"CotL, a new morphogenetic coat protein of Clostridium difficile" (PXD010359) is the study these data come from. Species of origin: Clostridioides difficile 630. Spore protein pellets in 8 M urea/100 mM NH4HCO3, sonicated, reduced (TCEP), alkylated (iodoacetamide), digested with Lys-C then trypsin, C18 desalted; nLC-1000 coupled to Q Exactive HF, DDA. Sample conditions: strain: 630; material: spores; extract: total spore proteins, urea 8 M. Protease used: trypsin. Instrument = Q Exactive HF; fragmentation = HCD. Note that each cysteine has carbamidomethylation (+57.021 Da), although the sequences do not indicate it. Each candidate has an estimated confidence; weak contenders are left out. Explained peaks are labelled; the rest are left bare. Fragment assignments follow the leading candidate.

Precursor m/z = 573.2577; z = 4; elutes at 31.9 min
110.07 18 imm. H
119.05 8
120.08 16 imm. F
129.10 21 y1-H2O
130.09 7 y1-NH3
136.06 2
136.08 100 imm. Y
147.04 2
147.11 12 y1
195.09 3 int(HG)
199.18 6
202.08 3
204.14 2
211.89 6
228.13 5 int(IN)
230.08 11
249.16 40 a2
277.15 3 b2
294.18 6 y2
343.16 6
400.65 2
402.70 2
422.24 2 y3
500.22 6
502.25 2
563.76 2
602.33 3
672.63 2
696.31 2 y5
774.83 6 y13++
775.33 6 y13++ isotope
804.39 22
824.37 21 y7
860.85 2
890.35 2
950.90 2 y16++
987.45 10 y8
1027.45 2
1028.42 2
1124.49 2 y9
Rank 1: YIINTHGHDDHYGACNQFK
Estimated probability: 99%
Mods: only the fixed ones
Calculated monoisotopic mass: 2289.0021 Da
Share of listed intensity explained: 75%
Cleavages seen: 10 of 18
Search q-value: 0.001
Protein's organism: Clostridioides difficile
Precursor neutral mass: 2289.002 Da
Stretches of unproven order: Y1-I2, N4-H6, G7-D10, G13-A14, C15-N16